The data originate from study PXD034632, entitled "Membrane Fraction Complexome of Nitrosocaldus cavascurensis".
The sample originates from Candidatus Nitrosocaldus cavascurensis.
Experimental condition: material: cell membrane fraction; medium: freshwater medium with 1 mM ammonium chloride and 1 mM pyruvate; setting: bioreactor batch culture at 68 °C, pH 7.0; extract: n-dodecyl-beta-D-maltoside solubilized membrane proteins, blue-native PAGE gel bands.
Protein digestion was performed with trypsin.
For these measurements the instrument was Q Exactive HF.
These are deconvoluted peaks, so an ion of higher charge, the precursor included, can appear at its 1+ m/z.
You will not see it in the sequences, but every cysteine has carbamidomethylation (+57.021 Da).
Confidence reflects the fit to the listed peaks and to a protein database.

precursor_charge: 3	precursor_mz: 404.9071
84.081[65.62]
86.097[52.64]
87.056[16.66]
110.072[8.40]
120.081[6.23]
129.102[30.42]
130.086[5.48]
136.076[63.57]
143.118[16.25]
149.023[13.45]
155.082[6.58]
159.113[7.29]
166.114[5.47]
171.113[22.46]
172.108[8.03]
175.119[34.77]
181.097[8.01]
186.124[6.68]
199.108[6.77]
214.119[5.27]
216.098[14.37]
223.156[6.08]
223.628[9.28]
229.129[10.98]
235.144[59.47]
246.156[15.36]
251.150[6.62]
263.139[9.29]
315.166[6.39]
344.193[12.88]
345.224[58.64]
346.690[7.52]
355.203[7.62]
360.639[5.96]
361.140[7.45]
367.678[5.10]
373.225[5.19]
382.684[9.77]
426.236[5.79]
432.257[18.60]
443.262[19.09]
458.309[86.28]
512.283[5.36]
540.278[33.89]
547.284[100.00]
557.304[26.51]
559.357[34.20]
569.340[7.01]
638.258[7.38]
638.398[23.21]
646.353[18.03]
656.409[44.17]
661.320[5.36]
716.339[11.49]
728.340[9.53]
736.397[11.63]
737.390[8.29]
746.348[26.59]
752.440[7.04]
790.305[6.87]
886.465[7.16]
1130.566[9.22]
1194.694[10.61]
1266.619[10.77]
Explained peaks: 175.119 [y1 +R], 246.156 [y2 +A], 345.224 [y3 +V], 458.309 [y4 +I], 559.357 [y5 +T], 656.409 [y6 +P], 344.193 [b3 +KTN], 443.262 [b4 +V], 557.304 [b5 +N], 229.129 [y2-NH3], 638.398 [y6-H2O], 752.440 [y7-H2O], 426.236 [b4-NH3], 540.278 [b5-NH3], 737.390 [b7-H2O], 315.166 [int TNV], 84.081 [immonium K-NH3], 86.097 [immonium L/I], 87.056 [immonium N]
Hits:
- KTNVNPTIVAR, probability 99%
Modified residues: none
Molecular formula: C52H93N17O16
Calculated monoisotopic mass: 1211.6986 Da
Precursor mass error: +0.7 ppm
Intensity explained: 47%
Cleavages seen: 8 of 10
Protein's organism: Candidatus Nitrosocaldus
Observed mass: 1211.699 Da